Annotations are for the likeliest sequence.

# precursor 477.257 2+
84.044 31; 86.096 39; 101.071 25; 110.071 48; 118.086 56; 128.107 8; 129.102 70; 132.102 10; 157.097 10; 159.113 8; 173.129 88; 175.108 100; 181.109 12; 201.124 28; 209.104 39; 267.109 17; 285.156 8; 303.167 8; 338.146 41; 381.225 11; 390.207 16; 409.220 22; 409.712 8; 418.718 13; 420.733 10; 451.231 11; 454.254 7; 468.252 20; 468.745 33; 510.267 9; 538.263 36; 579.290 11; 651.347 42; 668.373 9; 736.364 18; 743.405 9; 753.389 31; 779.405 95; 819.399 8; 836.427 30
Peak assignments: {"118.09": "y1 +V", "175.11": "y2 +G", "303.17": "y3 +Q", "753.39": "y7", "201.12": "b2 +TV", "409.22": "b4 +AH", "538.26": "b5 +E", "651.35": "b6 +L", "779.41": "b7 +Q", "390.21": "b7^2+", "836.43": "b8 +G", "418.72": "b8^2+", "157.10": "y2-H2O", "285.16": "y3-H2O", "736.36": "y7-NH3", "819.40": "b8-NH3", "409.71": "b8-H2O^2+", "173.13": "a2", "381.23": "a4", "510.27": "a5", "468.25": "p-H2O^2+", "468.75": "p-NH3^2+", "181.11": "internal-AH-CO", "209.10": "internal-AH", "267.11": "internal-HE", "338.15": "internal-AHE", "451.23": "internal-AHEL", "84.04": "Imm-E-H2O", "86.10": "Imm-L/I", "101.07": "Imm-Q", "110.07": "Imm-H"}
Suggested sequence: TVAHELQGV - 99%
PTMs: none
Chemical formula: C41H68N12O14
Monoisotopic mass: 952.4978 Da
Matched intensity: 87%
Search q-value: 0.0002
From protein: Pericentrin (PCNT, O95613)
Location: 1045-1053
Species: Homo sapiens
Order not fixed by the main ion series: T1-V2, A3-H4

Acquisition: The biological material was derived from Homo sapiens. Experimental condition: run type: fraction series; strain: SK-N-MC expressing HLA-A*02:01; material: cells; health: Ewing sarcoma; treatment: interferon gamma; dose: 100 IU/mL; time: 24 h; extract: HLA class I peptides (bb7.2 immunoprecipitation); fraction: 4. Was there a digestion step? No, the peptides were measured without protease treatment. The instrument was Orbitrap Fusion, and the fragmentation method was HCD.